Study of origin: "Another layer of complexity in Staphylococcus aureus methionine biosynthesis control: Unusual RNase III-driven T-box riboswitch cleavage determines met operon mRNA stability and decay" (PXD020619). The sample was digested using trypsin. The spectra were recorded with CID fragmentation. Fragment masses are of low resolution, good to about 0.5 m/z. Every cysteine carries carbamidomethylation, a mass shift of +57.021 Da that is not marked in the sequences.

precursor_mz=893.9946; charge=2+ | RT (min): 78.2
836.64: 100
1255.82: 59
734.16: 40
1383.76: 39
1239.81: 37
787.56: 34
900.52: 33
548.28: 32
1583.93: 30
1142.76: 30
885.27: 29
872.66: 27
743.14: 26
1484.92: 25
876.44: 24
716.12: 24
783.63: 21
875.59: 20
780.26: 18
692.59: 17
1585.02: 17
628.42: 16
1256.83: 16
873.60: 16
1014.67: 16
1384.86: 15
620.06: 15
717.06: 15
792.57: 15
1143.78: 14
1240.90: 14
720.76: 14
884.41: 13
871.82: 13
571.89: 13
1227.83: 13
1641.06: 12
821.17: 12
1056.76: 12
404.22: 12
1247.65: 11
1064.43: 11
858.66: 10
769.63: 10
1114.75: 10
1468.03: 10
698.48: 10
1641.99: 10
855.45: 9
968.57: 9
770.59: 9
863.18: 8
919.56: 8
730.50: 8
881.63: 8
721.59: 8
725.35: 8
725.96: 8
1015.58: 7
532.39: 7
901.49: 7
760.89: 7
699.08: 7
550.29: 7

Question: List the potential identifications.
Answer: DIYRPAAINQLQTVGK, confident

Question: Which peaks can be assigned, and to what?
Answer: 404.22 y4 | 532.39 y5 | 548.28 b4 | 571.89 y11++ or b10++ | 628.42 b5-NH3 or y6-NH3 | 692.59 b12++ | 698.48 b6-H2O | 743.14 b13++ | 769.63 b7-H2O | 780.26 y14++ | 787.56 b7 | 792.57 b14++ | 821.17 b15++ | 836.64 y15++ | 885.27 parent-H2O++ | 900.52 b8 | 901.49 b8 isotope | 1014.67 b9 | 1015.58 b9 isotope | 1142.76 y11 | 1143.78 y11 isotope | 1227.83 a11 | 1239.81 y12 | 1240.90 y12 isotope | 1255.82 b11 | 1256.83 b11 isotope | 1383.76 b12 | 1384.86 b12 isotope | 1484.92 b13 | 1583.93 b14 | 1585.02 b14 isotope | 1641.06 b15 | 1641.99 b15 isotope

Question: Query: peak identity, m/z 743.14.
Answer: m/z 743.14, ion b13++, the first 13 residues (DIYRPAAINQLQT), charge 2+.